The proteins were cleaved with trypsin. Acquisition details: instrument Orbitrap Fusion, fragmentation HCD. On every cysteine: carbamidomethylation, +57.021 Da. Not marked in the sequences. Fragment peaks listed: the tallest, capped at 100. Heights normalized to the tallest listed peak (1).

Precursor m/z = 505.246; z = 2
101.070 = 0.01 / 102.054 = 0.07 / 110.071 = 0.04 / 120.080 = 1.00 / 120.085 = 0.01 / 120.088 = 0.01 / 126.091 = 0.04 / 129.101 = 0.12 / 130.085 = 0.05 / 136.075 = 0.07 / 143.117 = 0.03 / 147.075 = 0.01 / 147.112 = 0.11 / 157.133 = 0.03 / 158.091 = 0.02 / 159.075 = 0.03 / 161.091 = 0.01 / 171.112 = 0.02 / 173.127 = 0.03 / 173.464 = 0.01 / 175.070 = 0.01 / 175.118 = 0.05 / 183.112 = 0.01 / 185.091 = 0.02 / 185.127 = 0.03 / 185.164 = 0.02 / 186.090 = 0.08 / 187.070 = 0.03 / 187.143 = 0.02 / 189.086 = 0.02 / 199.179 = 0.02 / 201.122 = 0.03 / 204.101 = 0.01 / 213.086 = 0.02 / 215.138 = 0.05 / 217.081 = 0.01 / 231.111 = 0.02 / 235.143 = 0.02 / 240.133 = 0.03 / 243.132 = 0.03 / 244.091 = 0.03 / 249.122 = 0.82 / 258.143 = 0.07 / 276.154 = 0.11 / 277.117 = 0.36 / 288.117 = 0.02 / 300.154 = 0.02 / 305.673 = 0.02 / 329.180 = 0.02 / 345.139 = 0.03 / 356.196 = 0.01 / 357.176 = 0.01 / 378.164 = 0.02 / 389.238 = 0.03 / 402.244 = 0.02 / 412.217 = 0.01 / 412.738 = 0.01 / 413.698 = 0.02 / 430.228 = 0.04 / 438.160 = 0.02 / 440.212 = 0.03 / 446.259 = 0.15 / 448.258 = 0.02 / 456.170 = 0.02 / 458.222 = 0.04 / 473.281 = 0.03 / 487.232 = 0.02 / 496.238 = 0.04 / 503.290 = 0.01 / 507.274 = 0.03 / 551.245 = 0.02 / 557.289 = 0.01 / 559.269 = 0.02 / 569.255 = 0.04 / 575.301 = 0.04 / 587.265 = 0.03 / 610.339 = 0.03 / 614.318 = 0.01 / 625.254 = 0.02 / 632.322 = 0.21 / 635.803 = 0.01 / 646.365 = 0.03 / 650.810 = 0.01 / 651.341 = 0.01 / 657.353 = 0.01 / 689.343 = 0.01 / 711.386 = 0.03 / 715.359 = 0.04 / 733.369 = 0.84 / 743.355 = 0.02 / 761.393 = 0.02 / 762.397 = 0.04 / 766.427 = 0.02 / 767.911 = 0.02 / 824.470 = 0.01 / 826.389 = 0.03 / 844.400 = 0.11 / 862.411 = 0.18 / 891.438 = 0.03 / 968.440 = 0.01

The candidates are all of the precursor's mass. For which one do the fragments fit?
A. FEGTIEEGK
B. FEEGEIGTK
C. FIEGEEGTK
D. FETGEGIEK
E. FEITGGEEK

The peptide is FETGEGIEK (D).

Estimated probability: 99%
Peak labels: 102.054 -> imm(E), 120.080 -> imm(F), 129.101 -> y1-H2O, 130.085 -> y1-NH3, 143.117 -> GI-CO internal, 147.112 -> y1, 159.075 -> TG internal, 171.112 -> GI internal, 187.070 -> GE internal, 215.138 -> IE-CO internal, 243.132 -> IE internal, 244.091 -> GEG internal, 249.122 -> a2, 258.143 -> y2-H2O, 276.154 -> y2, 277.117 -> b2, 288.117 -> ETG internal, 300.154 -> EGI internal, 345.139 -> TGEG internal, 357.176 -> GEGI internal, 378.164 -> b3, 389.238 -> y3, 446.259 -> y4, 496.238 -> precursor-H2O(2+), 557.289 -> y5-H2O, 575.301 -> y5, 614.318 -> y6-H2O, 632.322 -> y6, 715.359 -> y7-H2O, 733.369 -> y7, 844.400 -> y8-H2O, 862.411 -> y8